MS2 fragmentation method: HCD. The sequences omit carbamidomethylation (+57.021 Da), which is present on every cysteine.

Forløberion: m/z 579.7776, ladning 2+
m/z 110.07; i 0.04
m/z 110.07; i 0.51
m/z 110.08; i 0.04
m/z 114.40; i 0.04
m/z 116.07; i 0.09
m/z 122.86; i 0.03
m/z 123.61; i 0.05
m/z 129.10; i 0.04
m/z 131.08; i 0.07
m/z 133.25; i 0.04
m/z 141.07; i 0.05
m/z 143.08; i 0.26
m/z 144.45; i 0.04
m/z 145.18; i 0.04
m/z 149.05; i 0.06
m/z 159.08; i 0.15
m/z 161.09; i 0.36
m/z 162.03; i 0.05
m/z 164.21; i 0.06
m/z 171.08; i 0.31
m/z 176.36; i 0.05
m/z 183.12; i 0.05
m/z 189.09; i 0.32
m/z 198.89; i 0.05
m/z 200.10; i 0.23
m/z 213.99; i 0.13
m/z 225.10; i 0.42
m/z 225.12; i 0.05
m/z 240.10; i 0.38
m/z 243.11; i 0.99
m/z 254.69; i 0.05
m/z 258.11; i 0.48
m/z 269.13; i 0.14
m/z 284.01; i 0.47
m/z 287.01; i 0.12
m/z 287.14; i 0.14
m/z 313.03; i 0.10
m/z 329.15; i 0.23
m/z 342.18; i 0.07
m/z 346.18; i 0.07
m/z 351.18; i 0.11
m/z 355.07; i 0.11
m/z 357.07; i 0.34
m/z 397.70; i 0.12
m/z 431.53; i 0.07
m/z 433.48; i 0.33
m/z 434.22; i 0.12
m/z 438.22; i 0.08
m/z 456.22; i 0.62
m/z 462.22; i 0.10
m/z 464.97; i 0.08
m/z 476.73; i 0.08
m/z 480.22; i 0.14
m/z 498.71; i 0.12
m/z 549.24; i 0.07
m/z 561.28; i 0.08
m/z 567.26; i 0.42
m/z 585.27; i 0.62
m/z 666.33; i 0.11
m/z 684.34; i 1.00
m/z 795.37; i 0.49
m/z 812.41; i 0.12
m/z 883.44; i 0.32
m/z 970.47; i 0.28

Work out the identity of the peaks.
243.11 is y2 +HS; 342.18 is y3 +V; 456.22 is y5 +GG; 585.27 is y6 +E; 684.34 is y7 +V; 812.41 is y8 +Q; 883.44 is y9 +A; 970.47 is y10 +S; 189.09 is b2 +TS; 225.10 is y2-H2O; 438.22 is y5-H2O; 567.26 is y6-H2O; 666.33 is y7-H2O; 795.37 is y8-NH3; 397.70 is y8-H2O++; 476.73 is y10-H2O++; 171.08 is b2-H2O; 258.11 is b3-H2O; 329.15 is b4-H2O; 161.09 is a2; 131.08 is internal-SA-CO; 141.07 is internal-SA-H2O; 159.08 is internal-SA; 200.10 is internal-AQ; 269.13 is internal-SAQ-H2O; 287.14 is internal-SAQ; 351.18 is internal-GGVH; 110.07 is immonium H

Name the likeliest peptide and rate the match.
TSSAQVEGGVHS, 0.99

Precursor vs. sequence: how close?
theoretical_mz=579.7729; error=+8.1 ppm.

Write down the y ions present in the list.
y2, y3, y5, y6, y7, y8, y9 and y10.

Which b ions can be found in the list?
b2.

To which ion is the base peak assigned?
Ion: y7. m/z: 684.34. Corresponds to the last 7 residues (VEGGVHS), charge 1+.